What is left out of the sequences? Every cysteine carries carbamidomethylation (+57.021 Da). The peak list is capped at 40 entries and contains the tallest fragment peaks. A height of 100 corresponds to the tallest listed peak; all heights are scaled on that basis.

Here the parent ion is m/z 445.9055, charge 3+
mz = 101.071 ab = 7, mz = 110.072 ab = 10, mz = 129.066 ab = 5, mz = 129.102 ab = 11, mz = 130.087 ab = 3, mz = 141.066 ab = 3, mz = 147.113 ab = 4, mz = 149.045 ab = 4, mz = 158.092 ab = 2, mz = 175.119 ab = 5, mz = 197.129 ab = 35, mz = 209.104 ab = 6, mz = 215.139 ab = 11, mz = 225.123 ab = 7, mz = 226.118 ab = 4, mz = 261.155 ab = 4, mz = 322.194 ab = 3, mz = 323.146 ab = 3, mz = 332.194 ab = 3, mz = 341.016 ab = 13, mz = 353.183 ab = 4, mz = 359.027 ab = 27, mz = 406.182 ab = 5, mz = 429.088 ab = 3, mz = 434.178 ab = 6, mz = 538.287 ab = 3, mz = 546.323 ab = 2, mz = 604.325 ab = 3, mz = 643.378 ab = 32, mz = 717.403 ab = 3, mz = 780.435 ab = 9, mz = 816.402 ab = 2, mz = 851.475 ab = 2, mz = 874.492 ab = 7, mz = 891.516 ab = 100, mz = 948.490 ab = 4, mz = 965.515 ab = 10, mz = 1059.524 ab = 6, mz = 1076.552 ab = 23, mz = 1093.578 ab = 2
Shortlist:
  ELQNAHPTLANK (prob. 0.99)
Modified residues: none
Calculated mass: 1334.6943 Da
Bond coverage: 9 of 11
Precursor neutral mass: 1334.695 Da
Order taken from the database: E1-L2, T8-L9
Assigned peaks: 101.071: Q immonium | 110.072: H immonium | 129.102: y1-H2O | 130.087: y1-NH3 | 147.113: y1 | 215.139: a2 | 225.123: b2-H2O | 261.155: y2 | 322.194: y6++ | 323.146: internal NAH | 332.194: y3 | 353.183: b3-H2O | 538.287: b10++ | 546.323: y5 | 643.378: y6 | 780.435: y7 | 851.475: y8 | 948.490: y9-NH3 | 965.515: y9 | 1076.552: y10-NH3 | 1093.578: y10

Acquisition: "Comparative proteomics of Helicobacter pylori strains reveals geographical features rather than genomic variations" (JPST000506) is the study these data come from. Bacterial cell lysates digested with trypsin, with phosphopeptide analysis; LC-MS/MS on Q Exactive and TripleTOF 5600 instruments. Experimental condition: organism: Helicobacter pylori. Digestion was done with trypsin.